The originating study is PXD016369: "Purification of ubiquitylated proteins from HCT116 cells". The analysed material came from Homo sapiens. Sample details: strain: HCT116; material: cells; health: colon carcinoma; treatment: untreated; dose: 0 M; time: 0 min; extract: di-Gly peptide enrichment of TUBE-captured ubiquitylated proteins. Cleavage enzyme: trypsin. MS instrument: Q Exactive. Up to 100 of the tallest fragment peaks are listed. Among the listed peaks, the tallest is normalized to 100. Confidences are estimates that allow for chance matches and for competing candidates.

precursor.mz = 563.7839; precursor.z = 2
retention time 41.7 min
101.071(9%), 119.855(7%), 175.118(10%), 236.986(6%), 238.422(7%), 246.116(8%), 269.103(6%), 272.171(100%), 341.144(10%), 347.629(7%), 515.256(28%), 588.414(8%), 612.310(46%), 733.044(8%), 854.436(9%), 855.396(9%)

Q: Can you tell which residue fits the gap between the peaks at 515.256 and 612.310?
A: The residue matching the gap of 97.054 is proline (P), residue mass 97.053.

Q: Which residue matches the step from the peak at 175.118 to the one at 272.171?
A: Gap: 97.053 | Match: proline (P) | Residue mass: 97.053

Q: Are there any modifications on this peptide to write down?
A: Yes (a diglycine remnant of ubiquitin on K4).

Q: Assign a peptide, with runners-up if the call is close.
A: GSQK(gg)PQDPR - very strong

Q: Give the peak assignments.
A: 272.17 (y2); 612.31 (b5); 515.26 (b4); 175.12 (y1); 341.14 (internal PQD); 855.40 (b7); 854.44 (y6); 101.07 (imm Q)

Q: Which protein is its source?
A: E3 ubiquitin-protein ligase RNF5 (RNF5, Q99942), residues 83 to 91.

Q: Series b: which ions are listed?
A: b4, b5 and b7.

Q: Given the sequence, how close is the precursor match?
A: +0.5 ppm, based on a calculated m/z of 563.7836.

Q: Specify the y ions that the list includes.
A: y1, y2 and y6.